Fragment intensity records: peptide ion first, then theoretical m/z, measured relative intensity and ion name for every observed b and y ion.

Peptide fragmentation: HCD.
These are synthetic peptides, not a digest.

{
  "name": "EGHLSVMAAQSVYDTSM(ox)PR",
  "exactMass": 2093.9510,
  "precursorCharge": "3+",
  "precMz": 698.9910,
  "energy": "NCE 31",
  "peakList": [[175.1190, 8, "y1"], [272.1717, 25, "y2"], [324.1302, 13, "b3"], [413.1998, 20, "b8²⁺"], [419.2071, 11, "y3"], [437.2143, 8, "b4"], [448.7184, 11, "b9²⁺"], [506.2391, 20, "y4"], [512.7477, 3, "b10²⁺"], [524.2463, 11, "b5"], [556.2637, 14, "b11²⁺"], [607.2868, 43, "y5"], [623.3148, 20, "b6"], [722.3138, 50, "y6"], [754.3552, 31, "b7"], [825.3923, 55, "b8"], [885.3771, 100, "y7"], [896.4294, 39, "b9"], [984.4455, 14, "y8"], [1024.4880, 4, "b10"], [1071.4775, 19, "y9"], [1111.5200, 8, "b11"]]
}

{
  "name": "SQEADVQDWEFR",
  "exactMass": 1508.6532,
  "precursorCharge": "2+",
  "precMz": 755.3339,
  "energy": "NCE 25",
  "peakList": [[175.1190, 8, "y1"], [216.0979, 100, "b2"], [322.1874, 20, "y2"], [345.1405, 45, "b3"], [416.1776, 17, "b4"], [451.2299, 20, "y3"], [531.2045, 18, "b5"], [630.2729, 14, "b6"], [637.3093, 22, "y4"], [647.7886, 5, "y10²⁺"], [711.8179, 2, "y11²⁺"], [752.3362, 34, "y5"], [758.3315, 4, "b7"], [873.3585, 4, "b8"], [880.3948, 66, "y6"], [979.4632, 31, "y7"], [1059.4377, 2, "b9"], [1094.4901, 48, "y8"], [1165.5272, 51, "y9"], [1188.4803, 2, "b10"], [1294.5698, 64, "y10"]]
}

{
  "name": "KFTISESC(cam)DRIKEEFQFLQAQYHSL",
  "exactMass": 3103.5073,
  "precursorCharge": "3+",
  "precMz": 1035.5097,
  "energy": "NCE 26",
  "peakList": [[110.0706, 50, "Imm-H"], [276.1707, 25, "b2"], [356.1928, 100, "y3"], [519.2562, 50, "y4"], [647.3148, 25, "y5"], [718.3519, 50, "y6"], [733.3770, 50, "b12²⁺"], [846.4105, 50, "y7"], [862.4196, 50, "b14²⁺"], [935.9538, 50, "b15²⁺"], [959.4945, 50, "y8"], [999.9831, 100, "b16²⁺"], [1073.5173, 75, "b17²⁺"], [1106.5629, 50, "y9"], [1130.0593, 50, "b18²⁺"], [1194.0886, 50, "b19²⁺"], [1293.6365, 50, "b21²⁺"], [1308.1134, 50, "y21²⁺"], [1375.1682, 50, "b22²⁺"], [1415.1792, 50, "y23²⁺"]]
}

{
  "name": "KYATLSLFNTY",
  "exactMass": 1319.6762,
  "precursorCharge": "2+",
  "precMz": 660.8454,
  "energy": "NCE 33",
  "peakList": [[182.0812, 87, "y1"], [283.1288, 89, "y2"], [292.1656, 8, "b2"], [363.2027, 13, "b3"], [397.1718, 8, "y3"], [464.2504, 9, "b4"], [570.3084, 13, "b10²⁺"], [577.3344, 30, "b5"], [664.3665, 29, "b6"], [777.4505, 100, "b7"], [924.5189, 63, "b8"], [1038.5619, 56, "b9"], [1139.6095, 15, "b10"]]
}

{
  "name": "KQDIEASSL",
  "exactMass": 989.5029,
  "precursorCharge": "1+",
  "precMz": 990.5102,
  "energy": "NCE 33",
  "peakList": [[219.1339, 10, "y2"], [257.1608, 39, "b2"], [306.1660, 6, "y3"], [372.1878, 100, "b3"], [377.2031, 5, "y4"], [485.2718, 70, "b4"], [506.2457, 4, "y5"], [614.3144, 76, "b5"], [619.3297, 3, "y6"], [685.3515, 75, "b6"], [734.3567, 4, "y7"], [772.3835, 52, "b7"], [859.4156, 31, "b8"], [862.4153, 4, "y8"]]
}

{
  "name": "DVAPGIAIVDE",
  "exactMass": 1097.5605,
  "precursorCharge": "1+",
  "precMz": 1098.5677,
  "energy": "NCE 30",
  "peakList": [[148.0604, 10, "y1"], [215.1026, 20, "b2"], [263.0874, 12, "y2"], [286.1397, 22, "b3"], [362.1558, 12, "y3"], [383.1925, 18, "b4"], [440.2140, 27, "b5"], [475.2399, 5, "y4"], [553.2980, 45, "b6"], [624.3351, 60, "b7"], [737.4192, 40, "b8"], [813.4352, 100, "y8"], [836.4876, 10, "b9"], [884.4724, 8, "y9"]]
}

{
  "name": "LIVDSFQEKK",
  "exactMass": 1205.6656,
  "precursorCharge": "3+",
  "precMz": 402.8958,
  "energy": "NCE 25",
  "peakList": [[147.1128, 4, "y1"], [227.1754, 16, "b2"], [275.2078, 8, "y2"], [340.1923, 1, "y5²⁺"], [383.7083, 24, "y6²⁺"], [404.2504, 3, "y3"], [441.2218, 23, "y7²⁺"], [490.7560, 100, "y8²⁺"], [532.3090, 6, "y4"], [547.2980, 23, "y9²⁺"], [679.3774, 6, "y5"], [766.4094, 26, "y6"], [881.4363, 34, "y7"], [980.5048, 3, "y8"]]
}

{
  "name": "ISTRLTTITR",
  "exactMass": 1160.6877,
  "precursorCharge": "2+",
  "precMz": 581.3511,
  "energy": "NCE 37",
  "peakList": [[175.1190, 100, "y1"], [201.1234, 15, "b2"], [276.1666, 7, "y2"], [387.2294, 3, "b7²⁺"], [389.2507, 6, "y3"], [430.7693, 5, "y7²⁺"], [458.2722, 13, "b4"], [481.2931, 10, "y8²⁺"], [490.2984, 12, "y4"], [494.2953, 4, "b9²⁺"], [524.8091, 9, "y9²⁺"], [571.3562, 4, "b5"], [591.3461, 34, "y5"], [672.4039, 9, "b6"], [704.4301, 50, "y6"], [773.4516, 30, "b7"], [886.5356, 21, "b8"], [961.5789, 3, "y8"], [987.5833, 20, "b9"]]
}

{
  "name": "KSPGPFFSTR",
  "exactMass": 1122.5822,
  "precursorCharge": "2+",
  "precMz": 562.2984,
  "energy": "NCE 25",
  "peakList": [[175.1190, 2, "y1"], [216.1343, 21, "b2"], [363.1987, 1, "y3"], [377.6978, 8, "y6²⁺"], [406.2085, 3, "y7²⁺"], [454.7349, 100, "y8²⁺"], [498.2509, 35, "y9²⁺"], [510.2671, 2, "y4"], [657.3355, 1, "y5"], [754.3882, 6, "y6"], [811.4097, 7, "y7"], [908.4625, 51, "y8"], [995.4945, 19, "y9"]]
}

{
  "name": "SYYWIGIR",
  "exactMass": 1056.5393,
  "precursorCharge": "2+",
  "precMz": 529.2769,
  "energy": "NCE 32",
  "peakList": [[175.1190, 11, "y1"], [251.1026, 35, "b2"], [288.2030, 2, "y2"], [345.2245, 35, "y3"], [404.2292, 2, "y6²⁺"], [414.1660, 10, "b3"], [458.3085, 57, "y4"], [600.2453, 3, "b4"], [644.3879, 77, "y5"], [807.4512, 100, "y6"], [970.5145, 1, "y7"]]
}

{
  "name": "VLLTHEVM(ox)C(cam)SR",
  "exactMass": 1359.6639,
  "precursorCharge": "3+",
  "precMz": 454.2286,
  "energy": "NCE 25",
  "peakList": [[213.1598, 15, "b2"], [422.1816, 2, "y3"], [467.6971, 28, "y7²⁺"], [518.2209, 21, "y8²⁺"], [569.2170, 4, "y4"], [574.7630, 100, "y9²⁺"], [631.3050, 43, "y10²⁺"], [668.2855, 4, "y5"], [797.3281, 6, "y6"], [934.3870, 2, "y7"]]
}

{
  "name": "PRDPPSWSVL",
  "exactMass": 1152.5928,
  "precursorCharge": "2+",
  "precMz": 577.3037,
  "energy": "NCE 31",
  "peakList": [[132.1019, 15, "y1"], [231.1703, 33, "y2"], [254.1611, 7, "b2"], [282.1505, 5, "b5²⁺"], [325.6665, 8, "b6²⁺"], [369.1881, 37, "b3"], [418.7061, 23, "b7²⁺"], [462.2221, 25, "b8²⁺"], [466.2408, 7, "b4"], [563.2936, 5, "b5"], [650.3256, 45, "b6"], [785.4192, 8, "y7"], [836.4050, 52, "b7"], [923.4370, 100, "b8"], [1022.5054, 22, "b9"]]
}

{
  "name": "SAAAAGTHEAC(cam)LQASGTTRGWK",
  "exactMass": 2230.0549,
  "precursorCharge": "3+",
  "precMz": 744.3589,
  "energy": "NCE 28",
  "peakList": [[147.1128, 11, "y1"], [159.0764, 37, "b2"], [230.1135, 63, "b3"], [301.1506, 42, "b4"], [372.1878, 16, "b5"], [446.7354, 11, "y8²⁺"], [482.2540, 16, "y9²⁺"], [514.2167, 11, "b11²⁺"], [546.2833, 16, "y10²⁺"], [570.7587, 5, "b12²⁺"], [634.7880, 16, "b13²⁺"], [670.3066, 11, "b14²⁺"], [718.3592, 11, "y13²⁺"], [748.4100, 5, "y6"], [782.8805, 11, "y14²⁺"], [805.4315, 37, "y7"], [851.4099, 37, "y15²⁺"], [867.3955, 16, "b10"], [892.4636, 68, "y8"], [901.9338, 21, "y16²⁺"], [921.4316, 11, "b19²⁺"], [930.4445, 100, "y17²⁺"], [963.5007, 63, "y9"], [965.9631, 95, "y18²⁺"], [1001.4816, 58, "y19²⁺"], [1027.4261, 26, "b11"], [1037.0001, 47, "y20²⁺"], [1042.9819, 11, "b21²⁺"], [1091.5592, 16, "y10"], [1140.5103, 21, "b12"], [1204.6433, 5, "y11"], [1268.5688, 5, "b13"], [1435.7111, 5, "y13"]]
}